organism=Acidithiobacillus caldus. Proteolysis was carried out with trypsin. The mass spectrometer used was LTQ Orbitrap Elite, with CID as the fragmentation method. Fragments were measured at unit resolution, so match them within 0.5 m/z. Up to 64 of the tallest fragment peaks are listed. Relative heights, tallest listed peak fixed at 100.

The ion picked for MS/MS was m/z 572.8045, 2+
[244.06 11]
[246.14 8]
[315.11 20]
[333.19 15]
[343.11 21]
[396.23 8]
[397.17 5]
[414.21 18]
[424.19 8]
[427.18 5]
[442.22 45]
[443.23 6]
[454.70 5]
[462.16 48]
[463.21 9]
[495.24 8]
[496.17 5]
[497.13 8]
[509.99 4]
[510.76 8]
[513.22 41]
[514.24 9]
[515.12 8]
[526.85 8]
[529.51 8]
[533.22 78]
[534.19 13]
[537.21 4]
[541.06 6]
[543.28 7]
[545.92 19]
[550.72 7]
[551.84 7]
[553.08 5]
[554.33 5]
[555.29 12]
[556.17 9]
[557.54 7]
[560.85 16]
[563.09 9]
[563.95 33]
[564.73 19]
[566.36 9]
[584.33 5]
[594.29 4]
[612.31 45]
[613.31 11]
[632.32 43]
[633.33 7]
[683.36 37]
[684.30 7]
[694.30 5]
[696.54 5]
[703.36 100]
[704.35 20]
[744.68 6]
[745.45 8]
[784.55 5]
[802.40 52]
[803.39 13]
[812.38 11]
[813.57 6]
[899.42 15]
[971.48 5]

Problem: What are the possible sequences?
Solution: AGDVVAVAESAR
Est. probability: 99%
Also possible: -

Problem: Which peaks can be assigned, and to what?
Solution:
246.14 y2 +AR
333.19 y3 +S
462.16 y4 +E
533.22 y5 +A
632.32 y6 +V
703.36 y7 +A
802.40 y8 +V
537.21 y11(2+) +GDV
244.06 b3 +AGD
343.11 b4 +V
442.22 b5 +V
513.22 b6 +A
612.31 b7 +V
683.36 b8 +A
812.38 b9 +E
899.42 b10 +S
424.19 b5-H2O
495.24 b6-H2O
594.29 b7-H2O
414.21 a5
584.33 a7
315.11 a4 or y3-H2O
563.95 prec-H2O(2+)
443.23 b5 iso1
463.21 y4 iso1
514.24 b6 iso1
534.19 y5 iso1
613.31 b7 iso1
633.33 y6 iso1
684.30 b8 iso1
704.35 y7 iso1
803.39 y8 iso1
813.57 b9 iso1

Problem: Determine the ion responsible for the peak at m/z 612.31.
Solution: Assignment for m/z 612.31: b7, i.e. the first 7 residues (AGDVVAV), charge 1+.

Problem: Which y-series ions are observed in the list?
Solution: y2, y3, y4, y5, y6, y7, y8 and y11.

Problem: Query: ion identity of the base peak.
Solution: m/z 703.36 represents y7, namely the last 7 residues (AVAESAR), charge 1+.